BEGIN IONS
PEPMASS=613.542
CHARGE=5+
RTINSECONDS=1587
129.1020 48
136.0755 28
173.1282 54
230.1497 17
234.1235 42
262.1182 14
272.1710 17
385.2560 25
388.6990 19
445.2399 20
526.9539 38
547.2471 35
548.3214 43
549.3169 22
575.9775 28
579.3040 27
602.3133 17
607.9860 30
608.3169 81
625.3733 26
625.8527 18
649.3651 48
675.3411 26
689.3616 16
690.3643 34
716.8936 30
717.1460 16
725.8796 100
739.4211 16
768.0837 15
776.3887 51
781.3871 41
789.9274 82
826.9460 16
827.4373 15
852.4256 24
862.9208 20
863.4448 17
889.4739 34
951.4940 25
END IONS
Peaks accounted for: y2 = 272.17; y3 = 385.26; y4 = 548.32; y5 = 649.37; y14^2 = 826.95; b21^3 = 768.08; y8-NH3 = 889.47; y8-NH3^2 = 445.24; y12-NH3^2 = 725.88; y13-NH3^2 = 789.93; b5-H2O = 549.32; a2 = 173.13; imm(Y) = 136.08
Rank 1: TVTKHPHVLAVDLGKEREFSGITYLPR (possible, 60%) or other (possible, 40%)
Measured neutral mass: 3062.674 Da
Another precursor seems to contribute: NFKAEVYVLTKEEGGR (3+), giving b2 = 262.12; y5 = 547.25; y6 = 675.34; b6 = 689.36; y7 = 776.39; b7 = 852.43; b8 = 951.49

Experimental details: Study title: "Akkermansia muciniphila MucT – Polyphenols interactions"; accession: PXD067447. The sample was prepared from Akkermansia muciniphila ATCC BAA-835. Experimental condition: strain: MucT (ATCC BAA-835); material: cells; medium: basal medium; treatment: vehicle control; time: 21 h. Proteins were proteolysed with trypsin. The peptide ions were fragmented by HCD; the mass spectrometer was Orbitrap Exploris 480.